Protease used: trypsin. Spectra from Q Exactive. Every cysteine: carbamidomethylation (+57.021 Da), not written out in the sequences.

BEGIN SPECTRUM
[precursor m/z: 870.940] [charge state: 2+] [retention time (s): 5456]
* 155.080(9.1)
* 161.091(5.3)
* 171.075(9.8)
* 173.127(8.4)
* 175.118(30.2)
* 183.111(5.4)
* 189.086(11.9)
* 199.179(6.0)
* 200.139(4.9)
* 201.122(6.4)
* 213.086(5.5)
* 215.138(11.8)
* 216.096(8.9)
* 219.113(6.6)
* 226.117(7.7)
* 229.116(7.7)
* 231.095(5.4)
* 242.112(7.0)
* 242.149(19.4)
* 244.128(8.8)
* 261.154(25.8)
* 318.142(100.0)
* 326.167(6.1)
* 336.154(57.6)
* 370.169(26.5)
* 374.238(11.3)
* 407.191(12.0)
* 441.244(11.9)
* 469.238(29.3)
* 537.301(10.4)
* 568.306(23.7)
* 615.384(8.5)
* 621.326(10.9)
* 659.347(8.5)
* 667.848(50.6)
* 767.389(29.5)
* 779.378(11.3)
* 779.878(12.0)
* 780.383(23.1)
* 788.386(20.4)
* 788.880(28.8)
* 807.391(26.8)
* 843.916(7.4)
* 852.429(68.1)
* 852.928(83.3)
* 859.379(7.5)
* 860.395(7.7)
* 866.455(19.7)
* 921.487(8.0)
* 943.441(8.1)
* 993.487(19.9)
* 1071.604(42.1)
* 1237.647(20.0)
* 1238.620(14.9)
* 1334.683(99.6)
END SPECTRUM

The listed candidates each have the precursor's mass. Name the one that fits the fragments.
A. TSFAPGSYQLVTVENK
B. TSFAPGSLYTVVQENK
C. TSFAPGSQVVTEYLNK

TSFAPGSQVVTEYLNK (C). Series b and y, matched ions: 7 for A, 7 for B and 11 for C.

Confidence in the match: 0.99
Fragment assignments: 261.154 y2 +NK | 374.238 y3 +L | 537.301 y4 +Y | 767.389 y6 +TE | 866.455 y7 +V | 1237.647 y11 | 1334.683 y12 +P | 667.848 y12^2+ | 189.086 b2 +TS | 336.154 b3 +F | 407.191 b4 +A | 244.128 y2-NH3 | 171.075 b2-H2O | 318.142 b3-H2O | 161.091 a2 | 155.080 PG internal | 173.127 VT-CO internal | 183.111 VT-H2O internal | 201.122 VT internal | 213.086 TE-H2O internal | 216.096 SQ internal | 219.113 FA internal | 226.117 APG internal | 231.095 TE internal | 242.112 PGS internal | 370.169 PGSQ internal | 469.238 PGSQV internal | 568.306 PGSQVV internal